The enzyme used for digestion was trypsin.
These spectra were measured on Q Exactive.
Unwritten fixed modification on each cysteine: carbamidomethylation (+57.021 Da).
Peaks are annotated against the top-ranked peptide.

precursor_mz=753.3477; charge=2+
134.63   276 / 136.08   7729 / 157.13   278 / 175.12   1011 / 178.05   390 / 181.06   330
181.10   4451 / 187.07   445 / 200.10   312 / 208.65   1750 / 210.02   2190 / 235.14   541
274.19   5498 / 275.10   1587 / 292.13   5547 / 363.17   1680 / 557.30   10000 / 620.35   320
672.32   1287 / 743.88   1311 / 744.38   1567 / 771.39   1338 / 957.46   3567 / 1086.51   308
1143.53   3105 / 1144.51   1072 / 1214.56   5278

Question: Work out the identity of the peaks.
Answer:
175.12 y1
274.19 y2
557.30 y5
672.32 y6
771.39 y7
957.46 y9
1086.51 y10
1143.53 y11
1214.56 y12
292.13 b2
363.17 b3
275.10 b2-NH3
187.07 GE internal
200.10 QA internal
136.08 immonium Y

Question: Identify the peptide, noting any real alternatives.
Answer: YQAGEGEVDPADVR (99%)